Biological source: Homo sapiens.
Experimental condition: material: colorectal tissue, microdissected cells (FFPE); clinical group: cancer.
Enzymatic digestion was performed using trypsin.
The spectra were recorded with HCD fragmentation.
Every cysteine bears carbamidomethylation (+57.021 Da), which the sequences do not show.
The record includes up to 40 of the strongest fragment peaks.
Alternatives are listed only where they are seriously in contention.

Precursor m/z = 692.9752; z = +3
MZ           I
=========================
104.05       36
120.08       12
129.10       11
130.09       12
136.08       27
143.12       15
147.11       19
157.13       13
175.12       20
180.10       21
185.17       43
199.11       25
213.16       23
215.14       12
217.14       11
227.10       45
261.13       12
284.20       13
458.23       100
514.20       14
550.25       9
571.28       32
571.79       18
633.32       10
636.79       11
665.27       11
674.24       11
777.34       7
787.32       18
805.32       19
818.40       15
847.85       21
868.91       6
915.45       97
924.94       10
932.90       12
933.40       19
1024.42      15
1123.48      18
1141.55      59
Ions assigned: {"175.12": "y1+", "633.32": "y5+", "818.40": "y7+", "915.45": "y8+", "458.23": "y8++", "1141.55": "y10+", "571.28": "y10++", "674.24": "b7-H2O+", "787.32": "b8-H2O+", "199.11": "internal PE-CO", "227.10": "internal PE", "104.05": "imm M"}
First choice: CSVCGGAIMPEPGQEETVR
P(correct): 0.90
Modified residues: only the fixed ones; Calculated monoisotopic mass: 2075.9074 Da; Error: -1.8 ppm; Taxon: Homo sapiens; Stretches of unproven order: C1-M9, P10-E11, G13-Q14, E15-V18